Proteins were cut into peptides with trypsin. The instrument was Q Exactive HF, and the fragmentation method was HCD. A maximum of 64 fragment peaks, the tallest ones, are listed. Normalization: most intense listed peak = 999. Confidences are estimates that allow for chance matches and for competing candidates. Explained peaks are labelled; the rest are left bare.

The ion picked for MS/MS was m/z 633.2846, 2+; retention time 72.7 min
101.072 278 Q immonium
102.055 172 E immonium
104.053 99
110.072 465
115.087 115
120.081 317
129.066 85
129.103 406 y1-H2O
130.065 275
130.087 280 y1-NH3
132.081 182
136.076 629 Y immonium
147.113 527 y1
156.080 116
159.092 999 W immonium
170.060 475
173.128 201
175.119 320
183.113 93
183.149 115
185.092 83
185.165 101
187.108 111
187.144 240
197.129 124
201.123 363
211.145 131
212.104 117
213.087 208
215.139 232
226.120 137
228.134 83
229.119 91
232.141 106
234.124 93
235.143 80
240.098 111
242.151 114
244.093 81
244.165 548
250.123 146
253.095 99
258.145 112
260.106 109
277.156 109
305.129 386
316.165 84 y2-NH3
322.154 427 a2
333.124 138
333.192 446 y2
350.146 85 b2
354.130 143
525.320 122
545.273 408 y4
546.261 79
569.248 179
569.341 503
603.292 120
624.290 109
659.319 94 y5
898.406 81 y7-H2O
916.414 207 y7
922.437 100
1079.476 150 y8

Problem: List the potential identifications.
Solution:
1. WYEQNPDWK: 99%

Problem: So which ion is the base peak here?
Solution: The identity of the m/z 159.092 peak is W immonium: the immonium ion of tryptophan.

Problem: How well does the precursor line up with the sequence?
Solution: +2.7 ppm, based on a calculated m/z of 633.2829.

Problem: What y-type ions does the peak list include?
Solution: y1, y2, y4, y5, y7 and y8.